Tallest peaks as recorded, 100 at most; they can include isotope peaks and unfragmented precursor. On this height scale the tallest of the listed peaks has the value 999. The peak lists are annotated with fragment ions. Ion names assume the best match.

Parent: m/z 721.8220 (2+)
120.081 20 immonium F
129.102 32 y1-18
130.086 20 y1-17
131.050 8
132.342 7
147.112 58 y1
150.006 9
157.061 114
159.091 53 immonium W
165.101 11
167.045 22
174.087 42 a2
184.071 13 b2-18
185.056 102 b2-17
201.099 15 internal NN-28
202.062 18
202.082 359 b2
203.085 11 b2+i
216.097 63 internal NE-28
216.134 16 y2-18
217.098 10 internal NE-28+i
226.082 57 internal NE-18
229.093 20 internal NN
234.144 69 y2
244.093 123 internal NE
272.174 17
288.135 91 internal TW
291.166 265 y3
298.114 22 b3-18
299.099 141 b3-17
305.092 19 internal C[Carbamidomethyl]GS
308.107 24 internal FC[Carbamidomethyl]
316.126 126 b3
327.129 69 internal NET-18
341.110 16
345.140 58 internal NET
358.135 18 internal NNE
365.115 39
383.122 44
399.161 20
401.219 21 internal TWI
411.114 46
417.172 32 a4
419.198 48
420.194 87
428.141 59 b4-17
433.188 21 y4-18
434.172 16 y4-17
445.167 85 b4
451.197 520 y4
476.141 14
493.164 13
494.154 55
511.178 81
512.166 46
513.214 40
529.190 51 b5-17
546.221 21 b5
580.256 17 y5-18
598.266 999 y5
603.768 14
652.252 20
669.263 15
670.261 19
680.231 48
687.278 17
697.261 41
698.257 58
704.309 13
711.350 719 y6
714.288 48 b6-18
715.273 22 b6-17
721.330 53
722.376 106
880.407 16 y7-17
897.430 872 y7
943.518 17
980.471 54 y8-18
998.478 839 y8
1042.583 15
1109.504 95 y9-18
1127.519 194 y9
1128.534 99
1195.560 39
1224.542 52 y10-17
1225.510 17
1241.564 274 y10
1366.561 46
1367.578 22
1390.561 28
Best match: SNNETWIFC[Carbamidomethyl]GSK [99%]
Elemental formula: C62H91N17O21S; Calculated mass: 1441.6296 Da; Mass error: -0.1 ppm; Bonds covered: 10 of 11; Protein match: GDP-L-fucose synthase (LOC113496554, A0A7E5VTE8)

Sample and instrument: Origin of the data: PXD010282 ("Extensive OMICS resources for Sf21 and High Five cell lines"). Organisms in this study: Spodoptera frugiperda and Trichoplusia ni. The sample: strain: High Five; material: cells; extract: tryptic peptides, high pH reversed-phase prefractionated; method: MaxQuant Andromeda peak list, HCD FTMS. Proteins were cut into peptides with trypsin. The peak lists were processed by MaxQuant, which moves fragments of known charge to their 1+ m/z.